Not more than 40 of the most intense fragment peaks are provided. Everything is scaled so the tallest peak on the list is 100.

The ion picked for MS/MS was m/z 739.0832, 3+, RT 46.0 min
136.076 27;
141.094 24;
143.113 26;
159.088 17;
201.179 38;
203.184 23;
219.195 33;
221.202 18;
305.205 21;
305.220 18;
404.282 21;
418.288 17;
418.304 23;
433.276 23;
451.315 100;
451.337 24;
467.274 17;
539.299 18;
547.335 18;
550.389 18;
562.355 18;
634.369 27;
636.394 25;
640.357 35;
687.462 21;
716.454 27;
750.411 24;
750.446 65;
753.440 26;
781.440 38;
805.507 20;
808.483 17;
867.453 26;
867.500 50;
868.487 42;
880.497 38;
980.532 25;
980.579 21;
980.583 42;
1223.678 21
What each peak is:
451.32  y1
781.44  b4
880.50  b5
634.37  b3
753.44  a4
418.30  b1
562.36  y2-NH3
547.34  b2
808.48  y5
Match: (itraq8)-IESFVVEDIATGAQK(itraq8)
Conf.: confident, 99%
Elemental formula: C85[13C]14H163N23[15N]2O31 | Calculated mass: 2214.2357 Da | Error: -3.6 ppm | Bond coverage: 7 of 14 | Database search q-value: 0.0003 | Protein: RNA helicase (DNAI3, A0ABI7X8E1) | Observed mass: 2214.228 Da

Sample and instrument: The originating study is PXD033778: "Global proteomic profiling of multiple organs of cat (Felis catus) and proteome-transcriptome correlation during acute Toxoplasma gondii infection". Organism(s): Felis catus. Experimental condition: time: 7 days post-infection. Digestion protease: trypsin. Instrument = TripleTOF 5600.